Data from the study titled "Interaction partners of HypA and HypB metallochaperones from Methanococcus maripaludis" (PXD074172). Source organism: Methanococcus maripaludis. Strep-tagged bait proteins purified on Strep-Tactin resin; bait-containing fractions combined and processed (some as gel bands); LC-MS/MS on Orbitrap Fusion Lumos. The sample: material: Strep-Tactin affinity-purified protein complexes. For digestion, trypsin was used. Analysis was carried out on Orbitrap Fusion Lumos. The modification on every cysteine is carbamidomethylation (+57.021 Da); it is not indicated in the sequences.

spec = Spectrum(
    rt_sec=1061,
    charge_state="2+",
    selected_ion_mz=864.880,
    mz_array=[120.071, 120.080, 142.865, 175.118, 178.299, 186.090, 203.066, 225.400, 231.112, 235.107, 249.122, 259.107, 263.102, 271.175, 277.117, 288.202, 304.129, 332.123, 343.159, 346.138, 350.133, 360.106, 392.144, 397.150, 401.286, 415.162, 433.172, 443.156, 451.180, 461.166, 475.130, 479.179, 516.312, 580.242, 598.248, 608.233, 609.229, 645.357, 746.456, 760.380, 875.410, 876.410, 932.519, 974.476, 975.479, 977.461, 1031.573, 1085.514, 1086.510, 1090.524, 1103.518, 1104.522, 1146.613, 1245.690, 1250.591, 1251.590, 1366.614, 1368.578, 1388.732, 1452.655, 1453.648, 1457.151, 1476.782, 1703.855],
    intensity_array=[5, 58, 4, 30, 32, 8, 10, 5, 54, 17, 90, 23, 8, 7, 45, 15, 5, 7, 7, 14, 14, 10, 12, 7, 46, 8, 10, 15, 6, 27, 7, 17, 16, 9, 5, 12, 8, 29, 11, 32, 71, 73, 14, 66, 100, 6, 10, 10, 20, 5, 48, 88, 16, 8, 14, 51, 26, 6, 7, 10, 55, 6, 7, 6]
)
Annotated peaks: y1 = 175.118, y2 = 288.202, y3 = 401.286, y4 = 516.312, y5 = 645.357, y6 = 760.380, y7 = 875.410, y8 = 974.476, y9 = 1103.518, y10 = 1250.591, y12 = 1452.655, b2 = 277.117, b4 = 479.179, y2-NH3 = 271.175, y9-H2O = 1085.514, b2-H2O = 259.107, b3-H2O = 346.138, b4-H2O = 461.166, b5-H2O = 608.233, a2 = 249.122, a4 = 451.180, internal SD = 203.066, internal FS = 235.107, internal DF = 263.102, internal FSD-H2O = 332.123, internal FSD = 350.133, internal DFE = 392.144, internal DDED = 475.130, imm F = 120.080, y7 isotope = 876.410
Peptide matches: {"EFSDFEVDDEDILR": "99%"}
Modified residues: none | Monoisotopic mass: 1727.7526 Da | Intensity explained: 57% | Bonds covered: 11 of 13 | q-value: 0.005 | Protein: Archaeal Rqc2 homolog aRqcH (rqcH, A0A8T4H058) | Position in protein: 655-668 | Taxon: Methanococcus maripaludis | Observed mass: 1727.745 Da